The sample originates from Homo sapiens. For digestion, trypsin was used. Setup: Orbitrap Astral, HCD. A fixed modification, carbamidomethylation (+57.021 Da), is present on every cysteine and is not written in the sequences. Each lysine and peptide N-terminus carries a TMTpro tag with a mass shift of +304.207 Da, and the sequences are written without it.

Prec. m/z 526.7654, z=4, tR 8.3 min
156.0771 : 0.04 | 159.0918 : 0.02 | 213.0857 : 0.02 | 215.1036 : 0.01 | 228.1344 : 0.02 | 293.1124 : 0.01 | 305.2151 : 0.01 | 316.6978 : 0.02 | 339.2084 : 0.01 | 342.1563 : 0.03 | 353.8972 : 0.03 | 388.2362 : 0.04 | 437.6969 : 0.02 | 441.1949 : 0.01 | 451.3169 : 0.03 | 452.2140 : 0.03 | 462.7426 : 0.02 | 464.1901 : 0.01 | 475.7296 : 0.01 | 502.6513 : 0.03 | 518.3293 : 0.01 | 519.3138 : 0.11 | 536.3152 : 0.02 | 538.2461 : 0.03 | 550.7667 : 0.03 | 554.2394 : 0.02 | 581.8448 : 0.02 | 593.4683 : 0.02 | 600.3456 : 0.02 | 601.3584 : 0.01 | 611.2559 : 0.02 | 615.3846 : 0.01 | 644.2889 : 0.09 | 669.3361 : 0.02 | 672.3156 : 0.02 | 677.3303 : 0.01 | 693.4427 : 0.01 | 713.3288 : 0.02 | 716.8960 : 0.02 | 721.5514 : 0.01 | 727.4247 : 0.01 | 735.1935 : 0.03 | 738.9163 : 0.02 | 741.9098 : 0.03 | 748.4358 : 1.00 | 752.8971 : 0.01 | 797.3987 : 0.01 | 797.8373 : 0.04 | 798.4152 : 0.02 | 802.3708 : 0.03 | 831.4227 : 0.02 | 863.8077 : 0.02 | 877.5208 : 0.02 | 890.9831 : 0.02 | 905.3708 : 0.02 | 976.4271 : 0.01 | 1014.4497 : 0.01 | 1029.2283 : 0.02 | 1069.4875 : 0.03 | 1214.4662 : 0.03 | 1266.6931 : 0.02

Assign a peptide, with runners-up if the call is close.
VDINAPDVEVHGPDWH
Estimated confidence: high, 99%
Other candidates: nothing close

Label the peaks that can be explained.
156.0771 -> y1, 342.1563 -> y2, 554.2394 -> y4, 611.2559 -> y5, 976.4271 -> y8, 538.2461 -> y9(2+), 644.2889 -> y11(2+), 519.3138 -> b2, 159.0918 -> Imm-W, 305.2151 -> whole tag

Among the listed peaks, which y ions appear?
y1, y2, y4, y5, y8, y9 and y11.

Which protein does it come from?
Neuroblast differentiation-associated protein AHNAK (AHNAK, Q09666), residues 1492 to 1507.

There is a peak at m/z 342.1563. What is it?
At m/z 342.1563 the ion is y2, which denotes the last 2 residues (WH), charge 1+.

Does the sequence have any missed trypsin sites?
Zero.